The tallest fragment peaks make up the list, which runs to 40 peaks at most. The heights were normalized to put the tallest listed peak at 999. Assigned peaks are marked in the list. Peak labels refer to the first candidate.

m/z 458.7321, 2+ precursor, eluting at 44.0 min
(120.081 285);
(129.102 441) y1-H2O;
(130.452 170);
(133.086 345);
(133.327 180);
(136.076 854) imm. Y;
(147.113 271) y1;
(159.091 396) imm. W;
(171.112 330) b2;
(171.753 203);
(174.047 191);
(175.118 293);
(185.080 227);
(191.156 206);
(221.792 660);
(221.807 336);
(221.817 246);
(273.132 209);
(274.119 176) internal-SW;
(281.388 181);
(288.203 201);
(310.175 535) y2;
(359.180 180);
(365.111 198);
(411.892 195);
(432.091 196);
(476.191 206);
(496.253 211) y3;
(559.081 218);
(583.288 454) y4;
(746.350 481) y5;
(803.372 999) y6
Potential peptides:
* IGYSWYK (99%)
Modifications: none
Share of listed intensity explained: 50%
Organism: Homo sapiens
Stretches of unproven order: none

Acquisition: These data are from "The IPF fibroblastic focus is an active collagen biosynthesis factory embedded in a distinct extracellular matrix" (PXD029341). The sample under study is from Homo sapiens. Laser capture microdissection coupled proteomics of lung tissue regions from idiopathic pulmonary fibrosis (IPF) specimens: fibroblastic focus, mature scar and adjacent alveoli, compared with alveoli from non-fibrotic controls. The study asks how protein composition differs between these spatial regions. Sample details: material: lung tissue, laser capture microdissected; clinical group: idiopathic pulmonary fibrosis. The digest was prepared with trypsin. Which instrument and fragmentation? Q Exactive HF and HCD.